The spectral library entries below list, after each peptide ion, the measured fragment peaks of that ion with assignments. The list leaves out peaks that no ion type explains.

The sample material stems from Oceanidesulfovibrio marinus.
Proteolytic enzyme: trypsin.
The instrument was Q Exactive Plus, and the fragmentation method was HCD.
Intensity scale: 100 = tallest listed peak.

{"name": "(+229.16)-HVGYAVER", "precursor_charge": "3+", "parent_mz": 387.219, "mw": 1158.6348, "mz_values": [110.071, 112.087, 136.075, 158.092, 175.119, 184.118, 230.170, 233.652, 262.162, 304.160, 339.232, 367.228, 403.228, 474.265, 523.318, 637.332, 694.354], "intensity_values": [39, 9, 61, 10, 67, 9, 100, 9, 13, 19, 11, 82, 22, 29, 21, 13, 23], "ion": ["imm(H)", "imm(R-NH3)", "imm(Y)", "y1-NH3", "y1", "b1²⁺", "intact tag", "b2²⁺", "b3²⁺", "y2", "a1", "b1", "y3", "y4", "b3", "y5", "y6"]}
Reliability: secure